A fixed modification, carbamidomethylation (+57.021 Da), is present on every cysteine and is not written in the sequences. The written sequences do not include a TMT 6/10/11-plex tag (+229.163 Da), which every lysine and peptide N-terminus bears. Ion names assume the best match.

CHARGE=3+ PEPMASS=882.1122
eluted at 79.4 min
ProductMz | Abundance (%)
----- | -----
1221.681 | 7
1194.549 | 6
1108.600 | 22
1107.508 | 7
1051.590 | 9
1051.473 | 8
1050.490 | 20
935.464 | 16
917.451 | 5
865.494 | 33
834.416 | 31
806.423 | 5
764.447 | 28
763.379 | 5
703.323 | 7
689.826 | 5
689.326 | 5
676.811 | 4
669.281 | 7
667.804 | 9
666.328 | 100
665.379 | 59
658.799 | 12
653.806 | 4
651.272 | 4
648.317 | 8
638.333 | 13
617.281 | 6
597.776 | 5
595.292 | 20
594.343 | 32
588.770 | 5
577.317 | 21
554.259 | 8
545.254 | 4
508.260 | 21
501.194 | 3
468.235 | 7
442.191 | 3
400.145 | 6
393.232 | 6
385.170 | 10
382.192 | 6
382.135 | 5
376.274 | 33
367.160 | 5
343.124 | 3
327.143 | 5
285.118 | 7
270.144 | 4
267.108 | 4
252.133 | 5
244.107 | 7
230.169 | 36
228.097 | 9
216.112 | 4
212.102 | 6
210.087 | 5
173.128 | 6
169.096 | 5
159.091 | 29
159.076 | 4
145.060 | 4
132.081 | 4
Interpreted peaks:
  145.060 internal-GS
  159.076 internal-SA
  159.091 imm. W
  169.096 internal-AP
  216.112 internal-GW-CO
  230.169 tag ion
  244.107 internal-GW
  252.133 internal-PAT-H2O
  270.144 internal-PAT
  376.274 y1
  385.170 internal-PATD
  393.232 b1
  442.191 internal-PATDG
  508.260 b2
  577.317 y2-NH3
  594.343 y2
  595.292 b3
  638.333 a4
  648.317 b4-H2O
  665.379 y3
  666.328 b4
  763.379 b5
  764.447 y4
  806.423 a6
  834.416 b6
  865.494 y5
  917.451 b7-H2O
  935.464 b7
  1050.490 b8
  1107.508 b9
  1108.600 y7
  1194.549 b10
  1221.681 y8
Call: YDSAPATDGSGTALGWTVAW[Dioxidation]K - 0.90
Chemical formula: C113[13C]8H180N26[15N]2O38; Precursor error: -2.8 ppm; Matched intensity: 77%; Bonds covered: 17 of 20; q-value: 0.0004; Measured neutral mass: 2643.315 Da; Order not shown by the fragments: G11-A13, G15-W16

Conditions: Taxonomy: Mus musculus. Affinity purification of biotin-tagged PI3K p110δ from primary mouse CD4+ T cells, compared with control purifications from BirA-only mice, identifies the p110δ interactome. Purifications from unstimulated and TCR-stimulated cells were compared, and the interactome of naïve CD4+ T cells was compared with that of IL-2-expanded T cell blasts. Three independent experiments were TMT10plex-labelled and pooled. The protease used was trypsin. Data were collected with HCD fragmentation on Q Exactive Plus.